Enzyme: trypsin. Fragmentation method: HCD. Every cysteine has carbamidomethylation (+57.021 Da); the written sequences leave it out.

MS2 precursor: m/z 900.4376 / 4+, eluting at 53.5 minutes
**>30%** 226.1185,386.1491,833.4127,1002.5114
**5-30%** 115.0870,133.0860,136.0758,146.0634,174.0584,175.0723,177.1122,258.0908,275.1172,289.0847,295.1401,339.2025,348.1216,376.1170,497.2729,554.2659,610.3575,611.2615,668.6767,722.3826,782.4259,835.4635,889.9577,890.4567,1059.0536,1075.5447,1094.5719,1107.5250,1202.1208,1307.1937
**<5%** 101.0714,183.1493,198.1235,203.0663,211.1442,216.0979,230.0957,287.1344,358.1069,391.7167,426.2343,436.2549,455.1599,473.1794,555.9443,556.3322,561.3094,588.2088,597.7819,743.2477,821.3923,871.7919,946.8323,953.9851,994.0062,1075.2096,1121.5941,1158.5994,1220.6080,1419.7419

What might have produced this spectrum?
[Acetyl]-MDSPCQPQPLSQALPQLPGSSSEPLEPEPGRAR
Posterior probability: 0.99
Runners-up: none close

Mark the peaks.
556.3322 y5 | 782.4259 y7 | 391.7167 y7++ | 561.3094 y10++ | 833.4127 y16++ | 555.9443 y16+++ | 889.9577 y17++ | 953.9851 y18++ | 1002.5114 y19++ | 668.6767 y19+++ | 1059.0536 y20++ | 1094.5719 y21++ | 1158.5994 y22++ | 1202.1208 y23++ | 1307.1937 y25++ | 871.7919 y25+++ | 1419.7419 y27++ | 946.8323 y27+++ | 1075.2096 y30+++ | 174.0584 b1 | 289.0847 b2 | 376.1170 b3 | 994.0062 y19-NH3++ | 358.1069 b3-H2O | 455.1599 b4-H2O | 743.2477 b6-H2O | 146.0634 a1 | 348.1216 a3 | 175.0723 internal SS | 183.1493 internal PL-CO | 198.1235 internal QP-CO | 203.0663 internal DS | 211.1442 internal PL | 216.0979 internal SQ | 226.1185 internal QP | 230.0957 internal PC-CO | 258.0908 internal PC | 287.1344 internal SQA | 339.2025 internal QPL | 386.1491 internal PCQ | 426.2343 internal QPLS | 436.2549 internal PQPL | 473.1794 internal SPCQ | 497.2729 internal PLSQA | 610.3575 internal PLSQAL | 611.2615 internal PCQPQ | 101.0714 Imm-Q | 890.4567 y17++ isotope | 1075.5447 y30+++ isotope